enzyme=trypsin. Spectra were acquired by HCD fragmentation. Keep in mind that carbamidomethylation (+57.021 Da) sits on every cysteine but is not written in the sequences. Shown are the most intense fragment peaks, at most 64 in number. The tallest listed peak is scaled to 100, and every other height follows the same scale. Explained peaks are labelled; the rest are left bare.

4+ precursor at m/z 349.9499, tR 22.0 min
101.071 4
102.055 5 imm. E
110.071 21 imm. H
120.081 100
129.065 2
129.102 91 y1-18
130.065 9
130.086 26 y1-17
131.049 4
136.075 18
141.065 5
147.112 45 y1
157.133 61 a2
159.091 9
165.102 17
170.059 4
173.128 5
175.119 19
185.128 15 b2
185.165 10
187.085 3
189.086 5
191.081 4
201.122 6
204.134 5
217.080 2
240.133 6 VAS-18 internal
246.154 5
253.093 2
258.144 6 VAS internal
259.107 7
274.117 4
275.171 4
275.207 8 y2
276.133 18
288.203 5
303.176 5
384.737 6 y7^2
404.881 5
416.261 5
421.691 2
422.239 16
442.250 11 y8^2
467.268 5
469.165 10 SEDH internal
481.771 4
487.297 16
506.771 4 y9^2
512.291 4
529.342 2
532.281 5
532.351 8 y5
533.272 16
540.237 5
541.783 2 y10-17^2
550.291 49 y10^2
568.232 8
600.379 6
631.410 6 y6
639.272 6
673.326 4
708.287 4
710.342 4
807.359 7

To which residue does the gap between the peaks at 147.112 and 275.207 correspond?
The spacing of 128.095 matches lysine (K), whose residue mass is 128.095.

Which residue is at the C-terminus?
Lysine (K).

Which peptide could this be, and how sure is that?
LAISEDHVASVKK
Estimated probability: 0.99
Not ruled out: nothing close

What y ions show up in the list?
y1, y2, y5, y6, y7, y8, y9 and y10.

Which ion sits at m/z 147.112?
Assignment for m/z 147.112: y1, i.e. the last residue (K), charge 1+.

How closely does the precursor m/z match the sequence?
The calculated m/z is 349.9503, so the error is -1.2 ppm.

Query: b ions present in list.
b2.